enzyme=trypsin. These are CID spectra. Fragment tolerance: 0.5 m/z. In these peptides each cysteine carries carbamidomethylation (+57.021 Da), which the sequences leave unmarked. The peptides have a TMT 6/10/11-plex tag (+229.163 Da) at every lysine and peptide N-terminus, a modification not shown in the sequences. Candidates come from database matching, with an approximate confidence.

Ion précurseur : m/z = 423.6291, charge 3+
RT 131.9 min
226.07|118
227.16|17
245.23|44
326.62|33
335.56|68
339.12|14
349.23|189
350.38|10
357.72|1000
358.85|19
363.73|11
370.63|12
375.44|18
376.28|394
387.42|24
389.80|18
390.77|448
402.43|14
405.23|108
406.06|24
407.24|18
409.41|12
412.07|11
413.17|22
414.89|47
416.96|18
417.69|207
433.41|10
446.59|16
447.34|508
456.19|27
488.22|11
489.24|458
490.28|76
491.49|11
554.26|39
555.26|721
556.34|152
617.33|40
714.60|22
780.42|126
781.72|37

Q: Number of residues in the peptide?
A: It contains 7 residues.

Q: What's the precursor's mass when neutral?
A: The value is 1267.865 Da, the product of (m/z − 1.00728) and 3.

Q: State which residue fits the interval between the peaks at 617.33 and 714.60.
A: Spacing 97.27 -> proline (P), residue mass 97.05.

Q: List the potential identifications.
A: IIVPQLK (confidence 0.98)

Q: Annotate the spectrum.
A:
y1 376.28
y2 489.24
y2^2 245.23
y3 617.33
y4 714.60
y4^2 357.72
b2 456.19
b3 555.26
b4^2 326.62
b5 780.42
b5^2 390.77
b6^2 447.34
prec-H2O^3 417.69
y2 M+1 490.28
b3 M+1 556.34

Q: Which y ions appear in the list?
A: y1, y2, y3 and y4.

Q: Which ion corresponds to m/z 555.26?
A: That's b3 at m/z 555.26, in other words the first 3 residues (IIV), charge 1+.